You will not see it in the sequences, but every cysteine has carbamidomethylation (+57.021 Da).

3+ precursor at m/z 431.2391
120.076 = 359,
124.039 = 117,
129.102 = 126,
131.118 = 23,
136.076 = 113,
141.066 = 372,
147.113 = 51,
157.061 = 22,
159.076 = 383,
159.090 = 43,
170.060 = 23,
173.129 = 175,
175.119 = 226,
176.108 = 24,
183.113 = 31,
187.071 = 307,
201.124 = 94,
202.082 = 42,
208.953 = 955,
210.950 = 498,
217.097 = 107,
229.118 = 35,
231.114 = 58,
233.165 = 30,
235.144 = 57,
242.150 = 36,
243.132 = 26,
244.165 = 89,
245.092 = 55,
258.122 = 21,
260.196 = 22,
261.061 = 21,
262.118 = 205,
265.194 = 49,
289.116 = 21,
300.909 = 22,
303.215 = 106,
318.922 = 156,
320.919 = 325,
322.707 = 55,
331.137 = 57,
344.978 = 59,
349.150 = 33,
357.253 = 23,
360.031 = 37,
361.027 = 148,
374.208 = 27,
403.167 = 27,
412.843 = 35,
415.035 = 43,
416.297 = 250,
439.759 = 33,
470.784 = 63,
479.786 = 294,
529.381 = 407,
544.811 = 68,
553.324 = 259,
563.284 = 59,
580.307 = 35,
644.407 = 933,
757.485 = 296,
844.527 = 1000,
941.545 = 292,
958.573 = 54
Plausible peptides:
1) GEFNSIDILKR: 0.99
Mods: none; Chemical formula: C57H94N16O18; Error: +1.8 ppm; Cleavages seen: 9 of 10; From protein: Uncharacterized protein (PF3D7_1410700, Q8ILY8); Location: 177-187; Species: Plasmodium falciparum; Measured neutral mass: 1290.695 Da
What each peak is:
m/z 159.076: a2
m/z 173.129: int SI-CO
m/z 175.119: y1
m/z 183.113: int SI-H2O
m/z 187.071: b2
m/z 201.124: int SI
m/z 202.082: int NS
m/z 229.118: int ID
m/z 262.118: int FN
m/z 265.194: y4^2
m/z 303.215: y2
m/z 322.707: y5^2
m/z 331.137: int FNS-H2O
m/z 349.150: int FNS
m/z 416.297: y3
m/z 470.784: y8-H2O^2
m/z 479.786: y8^2
m/z 529.381: y4
m/z 544.811: y9-NH3^2
m/z 553.324: y9^2
m/z 644.407: y5
m/z 757.485: y6
m/z 844.527: y7
m/z 941.545: y8-NH3
m/z 958.573: y8

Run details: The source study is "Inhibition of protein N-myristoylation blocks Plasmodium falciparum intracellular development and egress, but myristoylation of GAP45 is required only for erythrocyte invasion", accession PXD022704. Material from Plasmodium falciparum 3D7 was analysed. Experimental condition: strain: 3D7; material: schizont-stage parasites (saponin-lysed infected erythrocytes); treatment: vehicle (DMSO); time: 11 hours labelling, 34 to 45 hours post-invasion; medium: RPMI 1640 with Albumax II; extract: YnMyr-labelled proteins, neutravidin enriched. Proteins were proteolysed with trypsin. MS/MS acquired on Q Exactive.